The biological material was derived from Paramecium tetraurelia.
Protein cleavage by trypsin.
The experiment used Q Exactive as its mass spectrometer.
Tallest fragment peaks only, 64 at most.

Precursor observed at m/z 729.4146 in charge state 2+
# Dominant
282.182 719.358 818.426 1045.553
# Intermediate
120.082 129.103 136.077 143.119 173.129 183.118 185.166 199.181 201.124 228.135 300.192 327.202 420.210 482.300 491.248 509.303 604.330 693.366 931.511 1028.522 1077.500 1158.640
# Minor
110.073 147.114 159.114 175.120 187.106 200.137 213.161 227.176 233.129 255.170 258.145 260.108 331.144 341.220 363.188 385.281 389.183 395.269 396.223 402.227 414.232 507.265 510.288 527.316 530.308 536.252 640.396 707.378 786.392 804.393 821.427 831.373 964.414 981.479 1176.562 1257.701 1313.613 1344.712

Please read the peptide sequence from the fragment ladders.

The precursor is at m/z 729.4146, its charge is 2+, and its neutral mass is 1456.815 Da.

Reading from the C-terminal end, the y series starts at water plus a proton (19.018):
y1 147.114: +128.096 = K
y3 363.188: +216.074 = a mass that would fit C + L/I, or D + T, or E + S
y4 420.210: +57.022 = G
y5 491.248: +71.038 = A
y6 604.330: +113.082 = L/I
y7 719.358: +115.028 = D
y8 818.426: +99.068 = V
y9 931.511: +113.085 = L/I
y10 1045.553: +114.042 = N
y11 1158.640: +113.087 = L/I
y12 1257.701: +99.061 = V
From the last y ion to the whole peptide (MH+): 200.12 = a mass that would fit L/I + S, or T + V

Series: b; read from: N-terminus; start: a proton (1.007):
b2 201.124: +200.117 = a mass that would fit L/I + S, or T + V
b3 300.192: +99.068 = V
b5 527.316: +227.124 = a mass that would fit A + R, or L/I + N, or Q + V
b6 640.396: +113.080 = L/I

So far the sequence reads [200.117 Da]VLNLVDLAG[216.074 Da]K, with masses in place of the unread parts. Each L may be isoleucine.

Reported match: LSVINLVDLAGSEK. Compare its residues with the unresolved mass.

LS accounts for the 200.117 gap (calc. 200.116).
SE accounts for the 216.074 gap (calc. 216.075).
Peptide mass: 1456.814 Da (calculated).

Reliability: secure
Marked peaks: y1 at 147.11, y3 at 363.19, y4 at 420.21, y5 at 491.25, y6 at 604.33, y7 at 719.36, y8 at 818.43, y9 at 931.51, y10 at 1045.55, y11 at 1158.64, y12 at 1257.70, b2 at 201.12, b3 at 300.19, b5 at 527.32, b6 at 640.40, y1-18 at 129.10, y2-18 at 258.15, y10-17 at 1028.52, b3-18 at 282.18, b4-18 at 395.27, b5-18 at 509.30, b5-17 at 510.29, a2 at 173.13, int(VI-28) at 185.17, int(VI) at 213.16, int(IN) at 228.14, int(VIN) at 327.20, int(INL) at 341.22